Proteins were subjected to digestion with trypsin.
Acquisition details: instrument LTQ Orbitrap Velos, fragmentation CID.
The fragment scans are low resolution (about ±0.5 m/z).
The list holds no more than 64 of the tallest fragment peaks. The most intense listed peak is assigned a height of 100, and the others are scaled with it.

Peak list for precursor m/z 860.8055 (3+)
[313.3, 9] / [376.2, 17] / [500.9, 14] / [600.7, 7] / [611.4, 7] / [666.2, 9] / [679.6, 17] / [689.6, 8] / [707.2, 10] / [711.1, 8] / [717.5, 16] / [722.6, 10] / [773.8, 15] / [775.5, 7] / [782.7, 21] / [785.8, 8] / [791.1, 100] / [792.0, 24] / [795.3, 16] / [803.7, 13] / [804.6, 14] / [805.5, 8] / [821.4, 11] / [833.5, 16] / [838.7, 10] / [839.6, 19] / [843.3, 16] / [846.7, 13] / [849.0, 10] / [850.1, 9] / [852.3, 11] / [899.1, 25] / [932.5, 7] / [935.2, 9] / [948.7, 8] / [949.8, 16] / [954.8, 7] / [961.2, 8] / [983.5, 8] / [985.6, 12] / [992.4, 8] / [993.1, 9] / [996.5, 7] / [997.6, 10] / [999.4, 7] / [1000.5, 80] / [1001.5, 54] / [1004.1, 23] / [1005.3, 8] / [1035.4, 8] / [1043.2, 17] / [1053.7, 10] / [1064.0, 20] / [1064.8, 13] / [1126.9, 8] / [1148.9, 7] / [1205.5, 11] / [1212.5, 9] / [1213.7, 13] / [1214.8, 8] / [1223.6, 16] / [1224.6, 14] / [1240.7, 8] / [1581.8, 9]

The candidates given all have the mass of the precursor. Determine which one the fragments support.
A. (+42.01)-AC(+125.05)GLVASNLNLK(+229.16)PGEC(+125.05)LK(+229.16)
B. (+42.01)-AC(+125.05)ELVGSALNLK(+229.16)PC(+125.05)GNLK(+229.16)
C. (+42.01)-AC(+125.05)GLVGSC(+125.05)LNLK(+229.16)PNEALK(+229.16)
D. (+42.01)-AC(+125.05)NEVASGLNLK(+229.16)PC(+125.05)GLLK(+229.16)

Candidate A. b and y ions matched in the spectrum: 15 for A, 7 for B, 7 for C and 5 for D.

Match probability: 99%
What each peak is:
- 376.2: y1
- 500.9: y6++
- 611.4: b5
- 679.6: y7++
- 717.5: y3
- 791.1: b12++
- 839.6: b13++
- 846.7: y4
- 932.5: b15++
- 949.8: y12++
- 983.5: y6-NH3
- 985.6: y13++
- 996.5: b9
- 1000.5: y6
- 1001.5: y6 iso1
- 1035.4: y14++
- 1223.6: b11
- 1224.6: b11 iso1